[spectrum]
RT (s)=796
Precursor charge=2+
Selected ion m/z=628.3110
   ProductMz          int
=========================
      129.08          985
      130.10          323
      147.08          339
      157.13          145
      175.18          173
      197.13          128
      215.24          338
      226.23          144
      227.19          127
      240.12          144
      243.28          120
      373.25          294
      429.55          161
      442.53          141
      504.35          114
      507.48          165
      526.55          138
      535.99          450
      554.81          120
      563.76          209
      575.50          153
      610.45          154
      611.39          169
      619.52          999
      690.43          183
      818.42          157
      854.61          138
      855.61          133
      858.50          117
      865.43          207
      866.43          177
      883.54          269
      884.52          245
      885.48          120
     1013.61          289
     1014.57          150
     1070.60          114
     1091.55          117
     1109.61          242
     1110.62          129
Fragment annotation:
y1: 147.08
y3: 373.25
y7: 884.52
y8: 1013.61
y8^2: 507.48
b2: 243.28
b7: 883.54
b9: 1109.61
y1-H2O: 129.08
b2-NH3: 226.23
b7-H2O: 865.43
b9-H2O: 1091.55
a2: 215.24
prec-H2O^2: 619.52
y7+i: 885.48
y8+i: 1014.57
b9+i: 1110.62
Top candidate: ELEERPEPEK (firm)
PTMs: none; Elemental formula: C53H86N14O21; Bonds covered: 4 of 9; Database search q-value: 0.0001; Source protein: Uncharacterized protein (A0A913XP83); Protein's organism: Exaiptasia diaphana

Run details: Origin (species): Exaiptasia diaphana. Experimental condition: material: host tissue fraction (symbionts removed). The peptides result from digestion with trypsin. Instrument used: Orbitrap Fusion Lumos. Fragmentation used: HCD. Fragment masses are of low resolution, good to about 0.5 m/z.